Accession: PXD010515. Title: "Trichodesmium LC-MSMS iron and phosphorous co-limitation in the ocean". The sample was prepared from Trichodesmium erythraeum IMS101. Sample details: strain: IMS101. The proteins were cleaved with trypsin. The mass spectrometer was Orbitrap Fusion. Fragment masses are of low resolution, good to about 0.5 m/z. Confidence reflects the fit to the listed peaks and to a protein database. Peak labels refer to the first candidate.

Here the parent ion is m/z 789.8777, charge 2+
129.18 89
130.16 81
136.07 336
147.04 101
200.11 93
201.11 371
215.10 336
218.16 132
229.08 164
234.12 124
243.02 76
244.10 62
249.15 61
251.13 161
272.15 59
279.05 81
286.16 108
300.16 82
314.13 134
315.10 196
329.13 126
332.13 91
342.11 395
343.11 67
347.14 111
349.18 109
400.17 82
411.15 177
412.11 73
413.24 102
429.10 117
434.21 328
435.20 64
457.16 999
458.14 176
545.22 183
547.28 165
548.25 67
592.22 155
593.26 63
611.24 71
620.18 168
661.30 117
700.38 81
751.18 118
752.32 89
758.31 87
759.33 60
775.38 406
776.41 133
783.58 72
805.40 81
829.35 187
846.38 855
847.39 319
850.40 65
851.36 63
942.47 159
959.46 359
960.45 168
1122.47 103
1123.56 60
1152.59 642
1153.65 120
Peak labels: 147.04 y1, 218.16 y2, 347.14 y3, 434.21 y4, 547.28 y5, 661.30 y6, 775.38 y7, 846.38 y8, 959.46 y9, 1122.47 y10, 243.02 b2, 342.11 b3, 457.16 b4, 620.18 b5, 200.11 y2-18, 201.11 y2-17, 329.13 y3-18, 758.31 y7-17, 829.35 y8-17, 942.47 y9-17, 215.10 a2, 314.13 a3, 429.10 a4, 592.22 a5, 136.07 imm. Y, 435.20 y4+i, 458.14 b4+i, 548.25 y5+i, 776.41 y7+i, 847.39 y8+i, 960.45 y9+i, 1123.56 y10+i
Hits: {"(pyro)-QMVDYLANNLSEAK": 0.99}
Error: +0.8 ppm | Explained intensity: 67% | Cleavages seen: 12 of 13 | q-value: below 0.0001 | Protein match: Peptidase S8 and S53, subtilisin, kexin, sedolisin (Tery_2362, Q112J2) | Protein's organism: Trichodesmium erythraeum